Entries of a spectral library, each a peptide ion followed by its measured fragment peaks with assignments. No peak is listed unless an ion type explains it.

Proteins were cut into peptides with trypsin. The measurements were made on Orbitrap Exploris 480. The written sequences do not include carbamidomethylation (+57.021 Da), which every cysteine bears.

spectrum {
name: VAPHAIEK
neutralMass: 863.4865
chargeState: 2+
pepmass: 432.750
ProductMz, Rel. Int., assignment
110.071, 44.9, imm H
129.102, 16.1, y1-H2O
130.086, 11.9, y1-NH3
143.118, 17.1, a2
147.113, 16.6, y1
171.113, 8.8, b2
207.124, 2.3, internal-PH-CO
209.103, 5.4, internal-HA
235.119, 14.5, internal-PH
258.145, 3.1, y2-H2O
276.156, 3.6, y2
306.156, 7.8, internal-APH
322.188, 2.3, internal-HAI
389.239, 2.8, y3
419.240, 8.3, internal-PHAI
451.228, 3.0, internal-HAIE
460.277, 17.3, y4
548.282, 8.6, internal-PHAIE
579.321, 2.8, y5-H2O
597.335, 39.2, y5
676.378, 5.1, y6-H2O
694.387, 100.0, y6
765.426, 15.1, y7
}
Assignment confidence: almost certain

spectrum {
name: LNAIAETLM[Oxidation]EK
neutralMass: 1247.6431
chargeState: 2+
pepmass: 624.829
ProductMz, Rel. Int., assignment
129.102, 45.7, y1-H2O
130.086, 10.0, y1-NH3
147.113, 17.9, y1
200.139, 10.4, a2
211.108, 13.5, b2-NH3
228.134, 67.9, b2
299.172, 66.7, b3
359.192, 8.1, y3-CH4SO
423.190, 16.5, y3
536.278, 9.4, y4
573.324, 9.5, y5-CH4SO
637.321, 18.7, y5
702.369, 12.2, y6-CH4SO
766.364, 20.9, y6
773.401, 63.6, y7-CH4SO
837.401, 100.0, y7
886.487, 23.7, y8-CH4SO
950.487, 31.3, y8
957.522, 27.5, y9-CH4SO
1021.523, 32.4, y9
}
Assignment confidence: almost certain